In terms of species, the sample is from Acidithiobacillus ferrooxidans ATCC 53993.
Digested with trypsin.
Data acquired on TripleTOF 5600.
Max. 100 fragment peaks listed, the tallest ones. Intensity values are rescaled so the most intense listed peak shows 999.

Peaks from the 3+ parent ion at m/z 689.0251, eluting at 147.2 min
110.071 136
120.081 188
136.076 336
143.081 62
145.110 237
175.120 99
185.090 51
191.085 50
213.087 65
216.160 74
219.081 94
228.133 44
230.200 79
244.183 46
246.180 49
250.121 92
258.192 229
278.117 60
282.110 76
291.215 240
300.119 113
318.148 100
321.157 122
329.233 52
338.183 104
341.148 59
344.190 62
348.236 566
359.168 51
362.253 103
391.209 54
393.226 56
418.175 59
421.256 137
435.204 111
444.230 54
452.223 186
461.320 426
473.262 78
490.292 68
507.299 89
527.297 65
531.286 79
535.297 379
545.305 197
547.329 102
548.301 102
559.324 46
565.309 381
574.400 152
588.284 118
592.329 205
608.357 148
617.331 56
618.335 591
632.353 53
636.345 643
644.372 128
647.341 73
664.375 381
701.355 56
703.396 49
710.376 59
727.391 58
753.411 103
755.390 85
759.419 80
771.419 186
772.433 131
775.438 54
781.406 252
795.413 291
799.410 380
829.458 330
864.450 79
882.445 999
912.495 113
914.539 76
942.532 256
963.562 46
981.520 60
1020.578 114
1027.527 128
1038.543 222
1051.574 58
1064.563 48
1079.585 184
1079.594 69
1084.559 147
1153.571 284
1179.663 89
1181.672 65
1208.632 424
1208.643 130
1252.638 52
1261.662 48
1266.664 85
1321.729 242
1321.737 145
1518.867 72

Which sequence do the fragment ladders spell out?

The neutral mass is 2064.053 Da for the 3+ precursor at m/z 689.0251.

Start at 19.018 (water plus a proton) and follow the y series from the C-terminus:
y1 175.120: +156.102 = R
y2 338.183: +163.063 = Y
y3 452.223: +114.040 = N
y4 565.309: +113.086 = L/I
y5 664.375: +99.066 = V
y6 795.413: +131.038 = M
y7 882.445: +87.032 = S
y8 981.520: +99.075 = V
y9 1038.543: +57.023 = G
y10 1153.571: +115.028 = D
y11 1266.664: +113.093 = L/I
Step from the last y ion to MH+: 798.40 = a gap, left open

b ladder, starting at 1.007 for a proton, read from the N-terminus:
b1 258.192: +257.185 = L/I with the terminal +144.10
b2 421.256: +163.064 = Y
b3 535.297: +114.041 = N
b4 636.345: +101.048 = T
b5 799.410: +163.065 = Y
b6 912.495: +113.085 = L/I
b7 1027.527: +115.032 = D
b8 1084.559: +57.032 = G

The peptide comes out as (itraq4)-IYNTYIDGVSMVLNYR, calculated mass 2064.047 Da. The steps do not tell L from I, so the letters chosen there are not shown by the ladders.

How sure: confident
Fragment matches: 175.120 y1, 338.183 y2, 452.223 y3, 565.309 y4, 664.375 y5, 795.413 y6, 882.445 y7, 981.520 y8, 1038.543 y9, 1153.571 y10, 1266.664 y11, 258.192 b1, 421.256 b2, 535.297 b3, 636.345 b4, 799.410 b5, 912.495 b6, 1027.527 b7, 1084.559 b8, 321.157 y2-17, 435.204 y3-17, 647.341 y5-17, 864.450 y7-18, 618.335 b4-18, 781.406 b5-18, 1252.638 b10-18, 230.200 a1, 507.299 a3, 771.419 a5, 191.085 int SM-28, 219.081 int SM, 228.133 int LN, 318.148 int VSM, 136.076 Imm-Y, 145.110 intact tag